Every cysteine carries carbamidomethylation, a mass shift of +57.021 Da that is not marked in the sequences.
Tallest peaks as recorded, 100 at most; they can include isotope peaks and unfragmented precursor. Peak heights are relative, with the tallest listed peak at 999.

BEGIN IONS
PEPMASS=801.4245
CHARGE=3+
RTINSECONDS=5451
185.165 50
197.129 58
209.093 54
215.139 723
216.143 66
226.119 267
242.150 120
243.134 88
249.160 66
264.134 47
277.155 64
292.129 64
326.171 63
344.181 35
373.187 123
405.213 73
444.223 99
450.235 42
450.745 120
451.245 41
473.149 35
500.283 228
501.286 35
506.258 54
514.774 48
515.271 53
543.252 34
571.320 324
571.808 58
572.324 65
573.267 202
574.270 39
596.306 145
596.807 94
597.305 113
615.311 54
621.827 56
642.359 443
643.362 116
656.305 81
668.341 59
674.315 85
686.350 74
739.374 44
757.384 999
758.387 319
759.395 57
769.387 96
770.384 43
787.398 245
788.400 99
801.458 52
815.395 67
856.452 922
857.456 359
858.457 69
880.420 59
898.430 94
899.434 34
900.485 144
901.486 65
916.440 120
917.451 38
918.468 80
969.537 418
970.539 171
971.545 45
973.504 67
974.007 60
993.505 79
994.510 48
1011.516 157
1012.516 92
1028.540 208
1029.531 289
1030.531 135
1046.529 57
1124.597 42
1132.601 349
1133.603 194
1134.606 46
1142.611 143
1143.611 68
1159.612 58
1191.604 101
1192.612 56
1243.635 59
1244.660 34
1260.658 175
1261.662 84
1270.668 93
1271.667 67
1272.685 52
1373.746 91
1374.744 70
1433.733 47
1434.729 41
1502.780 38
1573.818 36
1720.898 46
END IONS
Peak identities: 215.139 (y2); 344.181 (y3); 500.283 (y4); 571.320 (y5); 642.359 (y6); 757.384 (y7); 856.452 (y8); 969.537 (y9); 1132.601 (y10); 1260.658 (y11); 1373.746 (y12); 243.134 (b2); 615.311 (b5); 686.350 (b6); 815.395 (b7); 916.440 (b8); 1029.531 (b9); 1142.611 (b10); 1270.668 (b11); 1433.733 (b12); 197.129 (y2-H2O); 326.171 (y3-H2O); 739.374 (y7-H2O); 1243.635 (y11-NH3); 621.827 (y11-H2O 2+); 450.235 (b4-H2O); 668.341 (b6-H2O); 898.430 (b8-H2O); 1011.516 (b9-H2O); 1124.597 (b10-H2O); 787.398 (a7); 226.119 (PQ internal); 242.150 (IQ internal); 249.160 (YL-CO internal); 264.134 (QY-CO internal); 277.155 (YL internal); 292.129 (QY internal); 373.187 (PQF internal); 405.213 (IQY internal); 444.223 (PQFA internal); 573.267 (PQFAE internal); 674.315 (PQFAET internal); 216.143 (y2 isotope); 501.286 (y4 isotope); 572.324 (y5 isotope); 574.270 (PQFAE internal isotope); 643.362 (y6 isotope); 758.387 (y7 isotope); 759.395 (y7 2nd isotope); 788.400 (a7 isotope); 857.456 (y8 isotope); 858.457 (y8 2nd isotope); 899.434 (b8-H2O isotope); 917.451 (b8 isotope); 970.539 (y9 isotope); 971.545 (y9 2nd isotope); 1012.516 (b9-H2O isotope); 1030.531 (b9 isotope); 1133.603 (y10 isotope); 1134.606 (y10 2nd isotope); 1143.611 (b10 isotope); 1261.662 (y11 isotope); 1271.667 (b11 isotope); 1374.744 (y12 isotope); 1434.729 (b12 isotope)
Suggested sequence: ELPQFAETLIQYLVDAAREPV, probability 99%
PTMs: none
Elemental formula: C110H172N26O34
Monoisotopic mass: 2401.2529 Da
Explained intensity: 80%
Backbone bonds with an ion: 16 of 20
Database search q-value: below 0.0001
Protein match: LysR family transcriptional regulator (H16_B0686, Q0K3E1)
Protein positions: 280-300
Taxon: Cupriavidus necator
Precursor neutral mass: 2401.252 Da

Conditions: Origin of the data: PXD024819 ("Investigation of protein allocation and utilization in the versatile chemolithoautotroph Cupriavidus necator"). This one is from Cupriavidus necator H16. The sample: strain: H16 (DSM 428); genome: GCA_000009285.2; material: whole cells; setting: chemostat steady state; medium: minimal medium, ammonium limitation (fructose carbon source); dilution rate: 0.25 per hour. Digestion of the proteins employed trypsin. Instrument: Q Exactive HF; fragmentation: HCD.